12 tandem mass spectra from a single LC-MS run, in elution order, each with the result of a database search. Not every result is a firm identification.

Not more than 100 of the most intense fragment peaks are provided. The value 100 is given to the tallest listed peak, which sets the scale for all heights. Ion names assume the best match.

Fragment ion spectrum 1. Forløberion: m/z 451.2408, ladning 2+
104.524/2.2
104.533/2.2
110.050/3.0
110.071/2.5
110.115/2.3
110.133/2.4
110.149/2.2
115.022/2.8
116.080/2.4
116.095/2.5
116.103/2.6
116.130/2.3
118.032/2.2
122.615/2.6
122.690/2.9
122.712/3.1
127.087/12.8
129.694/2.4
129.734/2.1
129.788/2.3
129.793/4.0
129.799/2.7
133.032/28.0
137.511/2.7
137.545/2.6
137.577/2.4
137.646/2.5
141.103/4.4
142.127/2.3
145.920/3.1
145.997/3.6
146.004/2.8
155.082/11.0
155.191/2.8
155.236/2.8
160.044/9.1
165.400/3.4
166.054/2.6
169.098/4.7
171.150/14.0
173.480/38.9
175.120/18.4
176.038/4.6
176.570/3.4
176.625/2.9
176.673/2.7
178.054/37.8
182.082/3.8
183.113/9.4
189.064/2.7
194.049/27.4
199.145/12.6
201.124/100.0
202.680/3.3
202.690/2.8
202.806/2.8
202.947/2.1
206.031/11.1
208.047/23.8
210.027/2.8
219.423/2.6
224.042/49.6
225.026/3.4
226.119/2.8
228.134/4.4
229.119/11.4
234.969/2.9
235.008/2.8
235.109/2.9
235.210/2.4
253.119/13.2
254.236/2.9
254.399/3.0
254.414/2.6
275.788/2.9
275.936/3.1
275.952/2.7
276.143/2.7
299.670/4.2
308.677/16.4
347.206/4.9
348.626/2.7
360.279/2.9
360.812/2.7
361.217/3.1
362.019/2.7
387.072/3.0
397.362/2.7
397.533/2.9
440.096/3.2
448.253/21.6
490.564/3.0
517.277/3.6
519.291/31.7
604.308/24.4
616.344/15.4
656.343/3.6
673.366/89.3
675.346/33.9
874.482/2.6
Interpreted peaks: 175.120 (y1); 347.206 (y3); 448.253 (y4); 519.291 (y5); 616.344 (y6); 308.677 (y6^2); 673.366 (y7); 229.119 (b2); 299.670 (y6-18^2); 656.343 (y7-17); 201.124 (a2); 226.119 (int GPA)
Peptide call: DIGPATATR (secure)
Backbone bonds with an ion: 6 of 8; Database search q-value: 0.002; Protein match: Phosphoglycerate kinase (pgk, P62412); Position in protein: 290-298; Protein's organism: Nitratidesulfovibrio vulgaris; Measured neutral mass: 900.467 Da; Cleavage: one end was not made by the enzyme; Order taken from the database: D1-I2, A7-T8

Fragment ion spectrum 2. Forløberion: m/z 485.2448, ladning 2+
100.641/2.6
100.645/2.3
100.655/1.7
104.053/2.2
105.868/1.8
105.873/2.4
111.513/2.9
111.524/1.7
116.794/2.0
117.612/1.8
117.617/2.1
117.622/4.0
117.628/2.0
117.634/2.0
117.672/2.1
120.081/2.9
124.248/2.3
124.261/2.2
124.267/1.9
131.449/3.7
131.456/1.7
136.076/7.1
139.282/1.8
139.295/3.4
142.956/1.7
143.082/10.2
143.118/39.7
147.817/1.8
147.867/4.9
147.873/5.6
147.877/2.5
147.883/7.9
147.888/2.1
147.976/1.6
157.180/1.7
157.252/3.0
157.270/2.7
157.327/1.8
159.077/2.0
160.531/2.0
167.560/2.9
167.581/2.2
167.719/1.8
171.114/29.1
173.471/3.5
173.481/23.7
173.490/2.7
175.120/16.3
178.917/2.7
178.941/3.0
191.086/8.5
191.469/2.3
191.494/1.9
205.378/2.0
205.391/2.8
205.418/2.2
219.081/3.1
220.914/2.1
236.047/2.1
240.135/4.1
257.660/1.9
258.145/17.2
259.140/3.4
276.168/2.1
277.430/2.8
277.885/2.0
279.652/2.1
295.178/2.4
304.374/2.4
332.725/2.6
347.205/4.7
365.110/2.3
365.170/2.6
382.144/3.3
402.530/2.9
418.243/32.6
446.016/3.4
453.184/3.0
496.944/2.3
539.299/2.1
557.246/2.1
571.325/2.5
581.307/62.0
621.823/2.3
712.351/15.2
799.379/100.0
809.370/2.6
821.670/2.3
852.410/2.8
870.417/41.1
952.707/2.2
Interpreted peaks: 175.120 (y1); 276.168 (y2); 347.205 (y3); 418.243 (y4); 581.307 (y5); 712.351 (y6); 799.379 (y7); 870.417 (y8); 171.114 (b2); 258.145 (b3); 259.140 (y2-17); 852.410 (y8-18); 240.135 (b3-18); 143.118 (a2); 143.082 (int AA); 159.077 (int AS); 191.086 (int SM-28); 219.081 (int SM); 382.144 (int SMY); 453.184 (int ASMY); 104.053 (immonium M); 136.076 (immonium Y)
Peptide call: VASMYAATR (secure)
Backbone bonds with an ion: 8 of 8; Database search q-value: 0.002; Protein match: ATP synthase subunit alpha (atpA, Q72E02); Position in protein: 434-442; Protein's organism: Nitratidesulfovibrio vulgaris; Measured neutral mass: 968.475 Da; Cleavage: one end was not made by the enzyme; Order taken from the database: none

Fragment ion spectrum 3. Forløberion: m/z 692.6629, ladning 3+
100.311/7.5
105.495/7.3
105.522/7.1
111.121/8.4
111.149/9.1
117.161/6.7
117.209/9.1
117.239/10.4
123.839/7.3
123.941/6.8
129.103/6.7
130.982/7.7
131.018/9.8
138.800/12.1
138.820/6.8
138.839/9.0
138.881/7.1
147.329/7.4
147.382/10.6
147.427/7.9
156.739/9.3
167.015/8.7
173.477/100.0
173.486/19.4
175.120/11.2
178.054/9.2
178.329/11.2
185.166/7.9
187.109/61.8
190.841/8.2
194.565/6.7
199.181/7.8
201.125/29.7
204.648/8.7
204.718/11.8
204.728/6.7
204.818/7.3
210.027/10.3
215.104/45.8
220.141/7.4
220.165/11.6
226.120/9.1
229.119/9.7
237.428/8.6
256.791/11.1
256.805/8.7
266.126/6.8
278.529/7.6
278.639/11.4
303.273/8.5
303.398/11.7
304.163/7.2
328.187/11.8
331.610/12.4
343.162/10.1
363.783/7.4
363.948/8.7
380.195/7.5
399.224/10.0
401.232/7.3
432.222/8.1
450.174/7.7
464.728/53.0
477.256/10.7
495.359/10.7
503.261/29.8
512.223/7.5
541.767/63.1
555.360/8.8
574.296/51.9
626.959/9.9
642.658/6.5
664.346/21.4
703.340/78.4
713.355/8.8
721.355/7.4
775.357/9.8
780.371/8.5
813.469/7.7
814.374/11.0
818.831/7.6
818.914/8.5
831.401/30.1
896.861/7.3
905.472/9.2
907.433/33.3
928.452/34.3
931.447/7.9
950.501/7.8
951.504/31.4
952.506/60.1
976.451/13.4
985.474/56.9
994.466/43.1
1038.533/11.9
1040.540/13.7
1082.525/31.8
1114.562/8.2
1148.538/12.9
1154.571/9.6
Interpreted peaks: 175.120 (y1); 304.163 (y2); 432.222 (y3); 503.261 (y4); 574.296 (y5); 703.340 (y6); 831.401 (y7); 928.452 (y8); 464.728 (y8^2); 985.474 (y9); 1082.525 (y10); 541.767 (y10^2); 775.357 (y14^2); 931.447 (y17^2); 215.104 (b2); 328.187 (b3); 399.224 (b4); 664.346 (b6); 907.433 (b8); 994.466 (b9); 1148.538 (b11); 814.374 (y7-17); 976.451 (b9-18); 187.109 (a2); 226.120 (int PQ); 266.126 (int QH); 380.195 (int PGPQ)
Peptide call: DVIAQHQDSPGPQEAAQER (secure)
Backbone bonds with an ion: 16 of 18; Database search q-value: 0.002; Protein match: Membrane protein, Bmp family (DVU_1067, Q72D62); Position in protein: 236-254; Protein's organism: Nitratidesulfovibrio vulgaris; Measured neutral mass: 2074.967 Da; Cleavage: one end was not made by the enzyme; Order taken from the database: D1-V2, Q7-D8

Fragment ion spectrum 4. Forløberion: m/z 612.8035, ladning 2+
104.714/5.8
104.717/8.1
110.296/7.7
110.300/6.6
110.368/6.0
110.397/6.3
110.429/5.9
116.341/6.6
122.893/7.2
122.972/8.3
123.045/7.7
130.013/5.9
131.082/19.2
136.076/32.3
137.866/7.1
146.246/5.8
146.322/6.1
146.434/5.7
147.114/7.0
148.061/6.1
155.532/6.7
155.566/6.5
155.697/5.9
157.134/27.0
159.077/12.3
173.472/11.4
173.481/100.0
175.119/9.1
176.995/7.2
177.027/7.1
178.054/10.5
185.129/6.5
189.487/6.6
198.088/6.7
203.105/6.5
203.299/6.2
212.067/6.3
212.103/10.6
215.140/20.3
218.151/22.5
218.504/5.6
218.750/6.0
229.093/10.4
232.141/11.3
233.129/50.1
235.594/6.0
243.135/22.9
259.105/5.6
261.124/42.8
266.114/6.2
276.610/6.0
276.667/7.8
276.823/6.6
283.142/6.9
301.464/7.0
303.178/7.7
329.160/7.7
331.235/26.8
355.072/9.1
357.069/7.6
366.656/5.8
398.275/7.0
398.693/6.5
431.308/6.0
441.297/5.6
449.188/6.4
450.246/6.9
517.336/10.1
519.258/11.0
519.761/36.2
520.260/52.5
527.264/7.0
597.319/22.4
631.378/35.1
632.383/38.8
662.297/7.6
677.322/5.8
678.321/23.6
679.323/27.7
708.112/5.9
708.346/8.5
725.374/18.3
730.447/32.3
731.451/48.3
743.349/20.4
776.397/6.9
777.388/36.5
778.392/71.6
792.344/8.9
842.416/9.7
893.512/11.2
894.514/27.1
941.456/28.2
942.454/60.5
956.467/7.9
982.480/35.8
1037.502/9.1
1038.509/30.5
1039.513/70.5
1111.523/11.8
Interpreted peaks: 175.119 (y1); 232.141 (y2); 303.178 (y3); 450.246 (y4); 597.319 (y5); 725.374 (y6); 982.480 (y8); 1111.523 (y9); 243.135 (b2); 708.346 (y6-17); 215.140 (a2)
Peptide call: IEEQQFFAGR (probable)
Backbone bonds with an ion: 8 of 9; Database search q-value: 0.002; Protein match: Ferrous iron transport protein B (feoB, Q728N2); Position in protein: 194-203; Protein's organism: Nitratidesulfovibrio vulgaris; Measured neutral mass: 1223.592 Da; Cleavage: one end was not made by the enzyme; Order taken from the database: E3-Q4

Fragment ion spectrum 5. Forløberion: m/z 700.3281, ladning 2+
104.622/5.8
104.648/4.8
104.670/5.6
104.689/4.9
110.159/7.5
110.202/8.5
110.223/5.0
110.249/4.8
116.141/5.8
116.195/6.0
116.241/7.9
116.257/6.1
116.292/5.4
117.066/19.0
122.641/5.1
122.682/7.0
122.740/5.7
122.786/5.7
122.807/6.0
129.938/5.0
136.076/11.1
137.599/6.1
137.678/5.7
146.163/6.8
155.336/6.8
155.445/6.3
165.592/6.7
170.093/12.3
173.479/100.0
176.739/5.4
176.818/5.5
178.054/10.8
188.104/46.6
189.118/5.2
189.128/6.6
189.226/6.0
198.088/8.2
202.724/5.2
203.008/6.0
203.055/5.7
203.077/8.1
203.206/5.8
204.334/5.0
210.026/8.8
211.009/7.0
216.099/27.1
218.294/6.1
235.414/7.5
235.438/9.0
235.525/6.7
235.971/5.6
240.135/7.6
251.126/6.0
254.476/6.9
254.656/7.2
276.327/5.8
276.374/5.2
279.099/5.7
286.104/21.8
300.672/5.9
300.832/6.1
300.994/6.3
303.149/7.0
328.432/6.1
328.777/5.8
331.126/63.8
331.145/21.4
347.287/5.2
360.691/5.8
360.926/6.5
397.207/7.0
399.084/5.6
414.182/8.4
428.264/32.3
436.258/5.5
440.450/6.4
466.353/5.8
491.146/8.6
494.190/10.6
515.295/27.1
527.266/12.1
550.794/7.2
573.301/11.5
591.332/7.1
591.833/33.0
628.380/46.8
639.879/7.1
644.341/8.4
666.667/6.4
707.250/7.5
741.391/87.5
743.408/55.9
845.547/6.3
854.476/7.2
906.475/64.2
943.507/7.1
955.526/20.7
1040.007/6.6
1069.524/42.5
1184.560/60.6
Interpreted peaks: 428.264 (y4); 515.295 (y5); 628.380 (y6); 743.408 (y7); 906.475 (y8); 1184.560 (y10); 216.099 (b2); 331.126 (b3); 494.190 (b4); 198.088 (b2-18); 117.066 (a1); 188.104 (a2); 136.076 (immonium Y)
Peptide call: (+57.02)-SADYYDLSPVGR (favoured)
Measured neutral mass: 1398.642 Da

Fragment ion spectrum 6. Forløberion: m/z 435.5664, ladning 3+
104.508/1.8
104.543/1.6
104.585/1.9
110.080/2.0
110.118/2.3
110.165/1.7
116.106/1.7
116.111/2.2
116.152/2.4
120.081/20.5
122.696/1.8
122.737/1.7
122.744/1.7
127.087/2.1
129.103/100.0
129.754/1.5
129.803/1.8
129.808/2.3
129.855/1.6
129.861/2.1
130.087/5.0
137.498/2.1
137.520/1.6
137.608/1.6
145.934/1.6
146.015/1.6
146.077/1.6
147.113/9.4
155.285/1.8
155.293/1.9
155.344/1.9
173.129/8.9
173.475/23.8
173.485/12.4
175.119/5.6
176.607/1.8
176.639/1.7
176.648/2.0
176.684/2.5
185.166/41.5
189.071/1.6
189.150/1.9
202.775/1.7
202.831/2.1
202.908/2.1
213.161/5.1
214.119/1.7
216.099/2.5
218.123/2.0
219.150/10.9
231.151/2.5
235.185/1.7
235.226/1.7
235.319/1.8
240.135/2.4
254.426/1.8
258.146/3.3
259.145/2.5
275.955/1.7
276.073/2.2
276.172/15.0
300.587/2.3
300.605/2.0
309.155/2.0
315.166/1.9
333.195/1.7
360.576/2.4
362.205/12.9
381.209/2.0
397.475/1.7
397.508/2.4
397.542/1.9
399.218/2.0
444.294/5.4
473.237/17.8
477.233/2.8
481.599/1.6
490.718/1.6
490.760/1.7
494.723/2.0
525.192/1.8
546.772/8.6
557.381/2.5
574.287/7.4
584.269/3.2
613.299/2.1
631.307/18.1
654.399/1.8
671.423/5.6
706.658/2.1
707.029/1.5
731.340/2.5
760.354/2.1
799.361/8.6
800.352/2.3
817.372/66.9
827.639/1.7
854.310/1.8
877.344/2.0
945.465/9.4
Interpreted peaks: 147.113 (y1); 362.205 (y3); 477.233 (y4); 574.287 (y5); 631.307 (y6); 760.354 (y7); 817.372 (y8); 945.465 (y9); 473.237 (y9^2); 546.772 (y10^2); 213.161 (b2); 129.103 (y1-18); 130.087 (y1-17); 258.146 (y2-17); 613.299 (y6-18); 799.361 (y8-18); 800.352 (y8-17); 185.166 (a2); 216.099 (int SQ); 276.172 (int FK); 315.166 (int KGE); 333.195 (int FKG); 120.081 (immonium F)
Peptide call: LVFKGEGPDSQK (secure)
Backbone bonds with an ion: 9 of 11; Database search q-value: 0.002; Protein match: sulfate adenylyltransferase (sat, Q72CI8); Position in protein: 134-145; Protein's organism: Nitratidesulfovibrio vulgaris; Measured neutral mass: 1303.677 Da; Cleavage: one end was not made by the enzyme; Order taken from the database: L1-V2, S10-Q11

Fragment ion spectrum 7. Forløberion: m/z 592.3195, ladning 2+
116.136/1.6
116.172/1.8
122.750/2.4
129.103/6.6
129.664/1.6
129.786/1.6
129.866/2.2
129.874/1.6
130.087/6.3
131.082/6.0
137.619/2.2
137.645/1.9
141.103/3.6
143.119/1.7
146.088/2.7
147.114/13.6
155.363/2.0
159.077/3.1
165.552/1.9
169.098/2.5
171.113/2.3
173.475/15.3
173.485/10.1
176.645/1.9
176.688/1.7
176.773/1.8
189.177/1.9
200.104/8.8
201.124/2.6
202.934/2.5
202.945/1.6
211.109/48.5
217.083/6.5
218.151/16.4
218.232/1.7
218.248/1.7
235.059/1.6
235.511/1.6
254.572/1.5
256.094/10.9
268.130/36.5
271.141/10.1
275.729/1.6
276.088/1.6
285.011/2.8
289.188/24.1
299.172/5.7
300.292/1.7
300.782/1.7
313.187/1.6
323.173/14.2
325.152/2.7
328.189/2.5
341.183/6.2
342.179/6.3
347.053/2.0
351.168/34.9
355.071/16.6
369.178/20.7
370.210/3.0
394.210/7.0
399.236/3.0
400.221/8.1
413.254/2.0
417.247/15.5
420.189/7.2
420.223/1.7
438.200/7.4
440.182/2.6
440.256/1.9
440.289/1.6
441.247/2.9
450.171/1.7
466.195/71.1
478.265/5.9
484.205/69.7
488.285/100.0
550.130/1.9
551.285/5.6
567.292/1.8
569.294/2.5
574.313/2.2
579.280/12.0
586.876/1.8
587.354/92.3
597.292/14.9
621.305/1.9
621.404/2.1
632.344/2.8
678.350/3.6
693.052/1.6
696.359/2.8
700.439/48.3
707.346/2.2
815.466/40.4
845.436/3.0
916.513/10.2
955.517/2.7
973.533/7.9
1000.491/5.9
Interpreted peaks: 147.114 (y1); 218.151 (y2); 289.188 (y3); 417.247 (y4); 488.285 (y5); 587.354 (y6); 700.439 (y7); 815.466 (y8); 916.513 (y9); 973.533 (y10); 211.109 (b2); 268.130 (b3); 369.178 (b4); 484.205 (b5); 597.292 (b6); 696.359 (b7); 129.103 (y1-18); 130.087 (y1-17); 201.124 (y2-17); 399.236 (y4-18); 400.221 (y4-17); 955.517 (y10-18); 478.265 (y10-18^2); 351.168 (b4-18); 466.195 (b5-18); 579.280 (b6-18); 678.350 (b7-18); 341.183 (a4); 569.294 (a6); 131.082 (int GT-28); 143.119 (int VA-28); 159.077 (int GT); 171.113 (int VA); 200.104 (int AQ); 217.083 (int TD); 256.094 (int N(-17.03)GT); 271.141 (int AQA); 299.172 (int VAQ); 328.189 (int DLV); 342.179 (int AQAA); 370.210 (int VAQA)
Peptide call: IN(-17.03)GTDLVAQAAK (favoured)
Measured neutral mass: 1182.624 Da

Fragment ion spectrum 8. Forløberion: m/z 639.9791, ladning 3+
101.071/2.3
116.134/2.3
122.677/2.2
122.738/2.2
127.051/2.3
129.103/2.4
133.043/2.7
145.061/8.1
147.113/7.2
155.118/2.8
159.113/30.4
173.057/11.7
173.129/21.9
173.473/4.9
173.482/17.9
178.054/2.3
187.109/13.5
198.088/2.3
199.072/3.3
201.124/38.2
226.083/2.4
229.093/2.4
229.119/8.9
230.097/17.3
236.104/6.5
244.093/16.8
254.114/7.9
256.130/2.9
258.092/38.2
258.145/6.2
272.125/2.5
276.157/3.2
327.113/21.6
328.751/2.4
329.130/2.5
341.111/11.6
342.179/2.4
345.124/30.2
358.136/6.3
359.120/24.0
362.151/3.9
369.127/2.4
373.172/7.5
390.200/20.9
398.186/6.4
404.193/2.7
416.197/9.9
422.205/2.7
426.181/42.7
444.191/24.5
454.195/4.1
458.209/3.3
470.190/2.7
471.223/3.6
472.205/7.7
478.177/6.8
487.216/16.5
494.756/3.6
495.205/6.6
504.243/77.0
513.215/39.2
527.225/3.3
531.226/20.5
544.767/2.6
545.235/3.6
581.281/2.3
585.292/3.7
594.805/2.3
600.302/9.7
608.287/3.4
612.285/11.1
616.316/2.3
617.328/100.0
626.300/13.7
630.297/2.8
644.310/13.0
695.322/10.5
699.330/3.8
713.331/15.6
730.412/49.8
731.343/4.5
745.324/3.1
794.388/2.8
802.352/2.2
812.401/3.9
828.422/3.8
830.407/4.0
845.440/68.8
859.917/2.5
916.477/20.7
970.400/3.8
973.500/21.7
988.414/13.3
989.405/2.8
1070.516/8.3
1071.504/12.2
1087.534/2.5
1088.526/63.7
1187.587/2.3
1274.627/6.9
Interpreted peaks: 147.113 (y1); 276.157 (y2); 390.200 (y3); 504.243 (y4); 617.328 (y5); 730.412 (y6); 845.440 (y7); 916.477 (y8); 973.500 (y9); 1088.526 (y10); 544.767 (y10^2); 1187.587 (y11); 1274.627 (y12); 201.124 (b2); 458.209 (b4); 644.310 (b6); 731.343 (b7); 830.407 (b8); 129.103 (y1-18); 258.145 (y2-18); 373.172 (y3-17); 487.216 (y4-17); 600.302 (y5-17); 1070.516 (y10-18); 1071.504 (y10-17); 585.292 (y11-18^2); 527.225 (b5-18); 626.300 (b6-18); 713.331 (b7-18); 812.401 (b8-18); 173.129 (a2); 616.316 (a6); 145.061 (int N(+0.98)G-28); 159.113 (int SV-28); 173.057 (int N(+0.98)G); 187.109 (int SV); 226.083 (int NE-18); 229.093 (int NN); 229.119 (int DL); 230.097 (int PC(+57.02)-28); 244.093 (int NE); 258.092 (int PC(+57.02)); 272.125 (int VN(+0.98)G); 327.113 (int SPC(+57.02)-18); 342.179 (int LNN); 345.124 (int SPC(+57.02)); 358.136 (int NNE); 359.120 (int N(+0.98)GAD); 444.191 (int PC(+57.02)SV); 471.223 (int LNNE); 531.226 (int PC(+57.02)SVS); 630.297 (int PC(+57.02)SVSV); 133.043 (immonium C(cam))
Peptide call: LSPC(+57.02)SVSVN(+0.98)GADLLNNEK (secure)
Backbone bonds with an ion: 14 of 17; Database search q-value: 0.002; Protein match: OmpA family protein (DVU_1422, Q72C62); Position in protein: 205-222; Protein's organism: Nitratidesulfovibrio vulgaris; Measured neutral mass: 1916.915 Da; Order taken from the database: L1-S2, P3-C4, S5-V6

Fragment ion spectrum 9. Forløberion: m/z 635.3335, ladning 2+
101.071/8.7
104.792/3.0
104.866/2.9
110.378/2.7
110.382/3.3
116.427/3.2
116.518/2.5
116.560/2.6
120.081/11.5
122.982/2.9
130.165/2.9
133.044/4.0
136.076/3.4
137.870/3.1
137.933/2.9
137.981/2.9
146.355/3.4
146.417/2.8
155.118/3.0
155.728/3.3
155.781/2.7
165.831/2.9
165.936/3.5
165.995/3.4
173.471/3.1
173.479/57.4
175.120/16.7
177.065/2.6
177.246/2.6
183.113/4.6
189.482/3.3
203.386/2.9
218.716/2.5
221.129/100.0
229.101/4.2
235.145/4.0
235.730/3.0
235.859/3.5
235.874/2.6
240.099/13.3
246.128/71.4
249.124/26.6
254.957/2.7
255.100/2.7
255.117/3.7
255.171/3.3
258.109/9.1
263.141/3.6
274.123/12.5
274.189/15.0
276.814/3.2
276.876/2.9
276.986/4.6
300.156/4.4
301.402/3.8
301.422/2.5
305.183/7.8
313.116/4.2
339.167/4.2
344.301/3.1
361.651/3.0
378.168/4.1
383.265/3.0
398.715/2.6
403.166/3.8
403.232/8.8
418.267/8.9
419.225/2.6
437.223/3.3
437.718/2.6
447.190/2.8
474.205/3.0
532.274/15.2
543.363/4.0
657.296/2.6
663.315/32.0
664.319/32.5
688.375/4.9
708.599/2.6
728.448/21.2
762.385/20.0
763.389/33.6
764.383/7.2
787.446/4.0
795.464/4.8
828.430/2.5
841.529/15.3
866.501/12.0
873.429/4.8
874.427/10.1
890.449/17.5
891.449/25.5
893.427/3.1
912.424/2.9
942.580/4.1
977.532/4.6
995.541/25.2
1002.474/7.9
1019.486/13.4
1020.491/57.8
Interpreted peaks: 305.183 (y3); 418.267 (y4); 795.464 (y7); 866.501 (y8); 995.541 (y9); 274.123 (b2); 403.166 (b3); 474.205 (b4); 977.532 (y9-18); 133.044 (a1); 246.128 (a2); 136.076 (immonium Y)
Peptide call: C(+57.02)IEAYTLLSAK as its M+1 isotope (uncertain)
Measured neutral mass: 1268.652 Da (M+1 peak)

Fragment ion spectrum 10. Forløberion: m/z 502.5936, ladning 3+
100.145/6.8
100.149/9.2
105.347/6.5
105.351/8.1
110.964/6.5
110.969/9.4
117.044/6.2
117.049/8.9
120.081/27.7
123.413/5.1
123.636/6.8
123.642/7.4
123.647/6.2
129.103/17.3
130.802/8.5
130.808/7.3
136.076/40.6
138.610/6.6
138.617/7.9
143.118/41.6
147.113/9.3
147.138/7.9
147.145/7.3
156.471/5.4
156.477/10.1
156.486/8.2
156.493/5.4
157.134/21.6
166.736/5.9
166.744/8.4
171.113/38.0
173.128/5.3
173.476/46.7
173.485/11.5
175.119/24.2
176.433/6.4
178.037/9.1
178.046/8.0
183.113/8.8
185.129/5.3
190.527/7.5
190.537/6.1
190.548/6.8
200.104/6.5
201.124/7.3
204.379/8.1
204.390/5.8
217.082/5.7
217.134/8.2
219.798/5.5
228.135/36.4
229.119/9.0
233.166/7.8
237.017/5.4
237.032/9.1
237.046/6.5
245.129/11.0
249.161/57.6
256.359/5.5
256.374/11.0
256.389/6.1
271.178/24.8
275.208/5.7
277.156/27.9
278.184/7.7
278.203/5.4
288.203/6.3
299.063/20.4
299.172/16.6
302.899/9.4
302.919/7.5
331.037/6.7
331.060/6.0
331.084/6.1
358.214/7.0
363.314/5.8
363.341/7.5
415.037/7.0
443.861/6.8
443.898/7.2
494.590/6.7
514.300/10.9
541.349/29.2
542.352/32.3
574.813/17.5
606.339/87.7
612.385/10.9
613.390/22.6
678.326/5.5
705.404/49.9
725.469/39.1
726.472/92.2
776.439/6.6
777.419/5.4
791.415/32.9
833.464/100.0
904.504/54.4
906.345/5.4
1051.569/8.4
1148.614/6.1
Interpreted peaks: 147.113 (y1); 275.208 (y2); 678.326 (y5); 791.415 (y6); 904.504 (y7); 1051.569 (y8); 1148.614 (y9); 574.813 (y9^2); 229.119 (b2); 129.103 (y1-18); 201.124 (a2); 120.081 (immonium F)
Peptide call: LDEPFILC(+57.02)NEKK (probable)
Backbone bonds with an ion: 8 of 11; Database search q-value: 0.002; Protein match: Chaperonin GroEL (groEL, Q72AL6); Position in protein: 215-226; Protein's organism: Nitratidesulfovibrio vulgaris; Measured neutral mass: 1504.759 Da; Cleavage: one end was not made by the enzyme; Order taken from the database: L1-D2, C8-E10

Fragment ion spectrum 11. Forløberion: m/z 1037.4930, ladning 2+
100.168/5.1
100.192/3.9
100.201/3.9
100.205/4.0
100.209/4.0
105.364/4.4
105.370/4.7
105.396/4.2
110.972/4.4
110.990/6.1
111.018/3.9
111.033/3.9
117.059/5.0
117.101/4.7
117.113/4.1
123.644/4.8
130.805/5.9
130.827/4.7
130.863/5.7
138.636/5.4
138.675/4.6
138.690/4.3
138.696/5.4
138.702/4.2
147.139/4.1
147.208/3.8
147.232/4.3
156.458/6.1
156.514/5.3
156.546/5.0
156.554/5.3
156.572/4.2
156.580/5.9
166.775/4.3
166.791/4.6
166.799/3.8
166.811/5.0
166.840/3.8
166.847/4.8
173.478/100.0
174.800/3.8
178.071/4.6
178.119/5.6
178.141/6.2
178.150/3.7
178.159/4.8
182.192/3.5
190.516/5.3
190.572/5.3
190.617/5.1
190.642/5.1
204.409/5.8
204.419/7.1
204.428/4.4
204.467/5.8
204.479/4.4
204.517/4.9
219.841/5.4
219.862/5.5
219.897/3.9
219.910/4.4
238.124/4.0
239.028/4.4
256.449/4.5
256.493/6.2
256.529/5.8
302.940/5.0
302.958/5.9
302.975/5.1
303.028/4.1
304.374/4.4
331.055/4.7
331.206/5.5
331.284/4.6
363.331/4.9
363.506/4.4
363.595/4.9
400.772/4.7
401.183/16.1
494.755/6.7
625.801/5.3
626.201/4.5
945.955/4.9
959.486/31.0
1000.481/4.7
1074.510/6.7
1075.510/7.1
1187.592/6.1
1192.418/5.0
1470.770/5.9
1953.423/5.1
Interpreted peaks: 959.486 (y9); 1074.510 (y10); 1187.592 (y11); 401.183 (b3); 1075.510 (y10+i)
Peptide call: VWDLEDGALDPATEEVGTR as its M+1 isotope (uncertain)
Measured neutral mass: 2072.971 Da (M+1 peak)

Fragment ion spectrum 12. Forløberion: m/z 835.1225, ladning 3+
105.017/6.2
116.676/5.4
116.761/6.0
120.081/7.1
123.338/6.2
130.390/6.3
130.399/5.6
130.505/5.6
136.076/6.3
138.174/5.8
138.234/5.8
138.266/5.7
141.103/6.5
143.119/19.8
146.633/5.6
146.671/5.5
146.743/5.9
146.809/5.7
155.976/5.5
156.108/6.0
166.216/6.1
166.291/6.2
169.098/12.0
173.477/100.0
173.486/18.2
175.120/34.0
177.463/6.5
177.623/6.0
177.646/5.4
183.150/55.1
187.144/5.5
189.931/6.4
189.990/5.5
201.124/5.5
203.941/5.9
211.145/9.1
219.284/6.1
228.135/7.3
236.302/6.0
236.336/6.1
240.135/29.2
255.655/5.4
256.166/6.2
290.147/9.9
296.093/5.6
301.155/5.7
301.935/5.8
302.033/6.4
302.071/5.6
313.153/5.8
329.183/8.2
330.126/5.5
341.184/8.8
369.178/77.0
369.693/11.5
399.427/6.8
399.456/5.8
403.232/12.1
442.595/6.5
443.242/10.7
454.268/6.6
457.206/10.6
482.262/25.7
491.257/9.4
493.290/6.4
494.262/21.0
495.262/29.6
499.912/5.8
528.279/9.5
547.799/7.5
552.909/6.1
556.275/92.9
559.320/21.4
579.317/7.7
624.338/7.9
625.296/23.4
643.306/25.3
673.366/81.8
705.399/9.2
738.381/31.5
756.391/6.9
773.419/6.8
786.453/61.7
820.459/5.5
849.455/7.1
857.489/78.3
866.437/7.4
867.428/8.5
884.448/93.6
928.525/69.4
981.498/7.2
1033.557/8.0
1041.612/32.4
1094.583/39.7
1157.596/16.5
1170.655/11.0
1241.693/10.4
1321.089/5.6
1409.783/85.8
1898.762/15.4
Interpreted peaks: 175.120 (y1); 290.147 (y2); 403.232 (y3); 559.320 (y5); 673.366 (y6); 786.453 (y7); 857.489 (y8); 928.525 (y9); 1041.612 (y10); 1170.655 (y11); 1241.693 (y12); 1409.783 (y14); 705.399 (y14^2); 228.135 (b2); 457.206 (b4); 556.275 (b5); 643.306 (b6); 756.391 (b7); 884.448 (b8); 981.498 (b9); 1094.583 (b10); 625.296 (b6-18); 738.381 (b7-18); 866.437 (b8-18); 867.428 (b8-17); 143.119 (a1); 528.279 (a5); 141.103 (int PA-28); 169.098 (int PA); 183.150 (int PI-28); 201.124 (int SL); 211.145 (int PI); 240.135 (int PAA); 256.166 (int LAA); 329.183 (int SLQ); 369.178 (int PAAE); 482.262 (int PAAEL); 579.317 (int PIPAAE)
Peptide call: (+57.02)-LGDNVSLQPIPAAELAAINGVLDR (uncertain)
Measured neutral mass: 2502.346 Da

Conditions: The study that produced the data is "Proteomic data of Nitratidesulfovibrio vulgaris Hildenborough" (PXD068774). Source species: Nitratidesulfovibrio vulgaris str. Hildenborough. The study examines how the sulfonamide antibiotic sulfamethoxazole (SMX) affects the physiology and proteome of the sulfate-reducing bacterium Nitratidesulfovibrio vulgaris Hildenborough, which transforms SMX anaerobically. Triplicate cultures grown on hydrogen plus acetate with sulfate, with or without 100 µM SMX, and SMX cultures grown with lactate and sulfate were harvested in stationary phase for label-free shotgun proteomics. The sample: strain: Hildenborough DSM 644; material: whole cell pellet; treatment: no sulfamethoxazole; dose: 0 µM; medium: hydrogen, acetate, sulfate; time: day 31, late stationary phase; extract: tryptic digest of crude extract. Protease: trypsin. Precursors were fragmented using HCD; instrument: Orbitrap Fusion.